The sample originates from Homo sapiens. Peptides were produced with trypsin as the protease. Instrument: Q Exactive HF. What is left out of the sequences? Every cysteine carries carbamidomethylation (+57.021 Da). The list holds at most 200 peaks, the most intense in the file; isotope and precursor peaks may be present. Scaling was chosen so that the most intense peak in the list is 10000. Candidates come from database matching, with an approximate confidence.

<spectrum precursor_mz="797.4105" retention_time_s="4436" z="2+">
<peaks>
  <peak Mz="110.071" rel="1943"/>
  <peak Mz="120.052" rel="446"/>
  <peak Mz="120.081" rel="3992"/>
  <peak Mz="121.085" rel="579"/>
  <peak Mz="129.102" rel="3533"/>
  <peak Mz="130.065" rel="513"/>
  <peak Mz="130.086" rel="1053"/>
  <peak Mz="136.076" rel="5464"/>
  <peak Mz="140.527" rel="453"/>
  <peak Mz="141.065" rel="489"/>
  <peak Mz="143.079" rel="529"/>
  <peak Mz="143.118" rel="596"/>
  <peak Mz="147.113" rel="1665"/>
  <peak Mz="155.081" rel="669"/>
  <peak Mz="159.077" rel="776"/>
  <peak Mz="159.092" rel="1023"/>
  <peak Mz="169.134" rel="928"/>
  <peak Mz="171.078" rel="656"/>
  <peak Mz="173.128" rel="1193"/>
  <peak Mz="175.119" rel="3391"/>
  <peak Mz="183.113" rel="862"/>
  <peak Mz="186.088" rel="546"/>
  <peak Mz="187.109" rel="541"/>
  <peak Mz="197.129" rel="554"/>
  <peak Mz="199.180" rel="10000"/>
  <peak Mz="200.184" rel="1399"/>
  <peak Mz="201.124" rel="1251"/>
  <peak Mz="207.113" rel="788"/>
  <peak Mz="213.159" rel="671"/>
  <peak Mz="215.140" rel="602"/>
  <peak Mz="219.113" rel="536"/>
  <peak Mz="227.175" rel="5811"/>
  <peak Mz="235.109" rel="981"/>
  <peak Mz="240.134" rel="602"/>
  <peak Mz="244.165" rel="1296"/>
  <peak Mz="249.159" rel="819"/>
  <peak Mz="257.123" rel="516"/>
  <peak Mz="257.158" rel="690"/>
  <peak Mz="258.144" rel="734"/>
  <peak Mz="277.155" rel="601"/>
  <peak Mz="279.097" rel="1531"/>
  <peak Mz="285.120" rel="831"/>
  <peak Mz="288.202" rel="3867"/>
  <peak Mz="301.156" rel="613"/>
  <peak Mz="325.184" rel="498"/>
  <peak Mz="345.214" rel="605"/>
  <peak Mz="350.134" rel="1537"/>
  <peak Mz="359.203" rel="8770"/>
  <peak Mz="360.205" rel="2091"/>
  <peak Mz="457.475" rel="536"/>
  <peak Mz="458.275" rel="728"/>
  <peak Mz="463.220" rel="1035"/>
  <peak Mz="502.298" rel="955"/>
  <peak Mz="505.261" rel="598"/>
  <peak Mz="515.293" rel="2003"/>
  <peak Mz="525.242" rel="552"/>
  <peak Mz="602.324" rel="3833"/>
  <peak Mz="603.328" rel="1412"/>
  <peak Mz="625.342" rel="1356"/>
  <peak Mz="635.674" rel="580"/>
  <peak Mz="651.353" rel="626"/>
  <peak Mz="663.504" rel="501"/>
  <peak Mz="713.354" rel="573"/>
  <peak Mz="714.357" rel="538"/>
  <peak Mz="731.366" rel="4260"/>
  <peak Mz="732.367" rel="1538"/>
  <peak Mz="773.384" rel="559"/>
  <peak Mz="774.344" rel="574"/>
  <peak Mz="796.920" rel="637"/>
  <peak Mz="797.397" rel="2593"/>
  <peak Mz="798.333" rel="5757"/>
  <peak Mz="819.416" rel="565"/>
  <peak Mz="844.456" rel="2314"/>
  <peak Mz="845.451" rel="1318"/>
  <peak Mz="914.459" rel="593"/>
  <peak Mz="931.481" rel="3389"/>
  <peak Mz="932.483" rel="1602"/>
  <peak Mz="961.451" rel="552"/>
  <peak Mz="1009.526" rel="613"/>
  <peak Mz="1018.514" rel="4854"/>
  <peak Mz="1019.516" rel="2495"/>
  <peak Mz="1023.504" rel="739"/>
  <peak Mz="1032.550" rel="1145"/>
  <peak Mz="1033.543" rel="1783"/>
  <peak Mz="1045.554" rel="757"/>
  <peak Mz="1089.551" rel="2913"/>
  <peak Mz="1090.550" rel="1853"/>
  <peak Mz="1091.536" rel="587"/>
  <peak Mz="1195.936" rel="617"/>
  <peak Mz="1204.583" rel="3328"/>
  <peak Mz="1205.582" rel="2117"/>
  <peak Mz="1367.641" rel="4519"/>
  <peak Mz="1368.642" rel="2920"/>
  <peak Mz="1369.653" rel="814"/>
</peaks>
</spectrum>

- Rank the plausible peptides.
  LIYDASSLESGVPSR
Assignment confidence: 99%

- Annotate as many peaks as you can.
  136.076 = imm. Y, 141.065 = AS-H2O internal, 159.077 = AS internal, 169.134 = VP-CO internal, 173.128 = SL-CO internal, 175.119 = y1, 183.113 = SL-H2O internal, 197.129 = VP internal, 199.180 = a2, 200.184 = a2+i, 201.124 = SL internal, 227.175 = b2, 249.159 = IY-CO internal, 277.155 = IY internal, 279.097 = YD internal, 350.134 = YDA internal, 359.203 = y3, 360.205 = y3+i, 458.275 = y4, 463.220 = IYDA internal, 505.261 = b4, 515.293 = y5, 602.324 = y6, 603.328 = y6+i, 713.354 = y7-H2O, 714.357 = y7-H2O+i, 731.366 = y7, 732.367 = y7+i, 844.456 = y8, 914.459 = y9-NH3, 931.481 = y9, 932.483 = y9+i, 1018.514 = y10, 1019.516 = y10+i, 1089.551 = y11, 1090.550 = y11+i, 1204.583 = y12, 1205.582 = y12+i, 1367.641 = y13, 1368.642 = y13+i, 1369.653 = y13+2i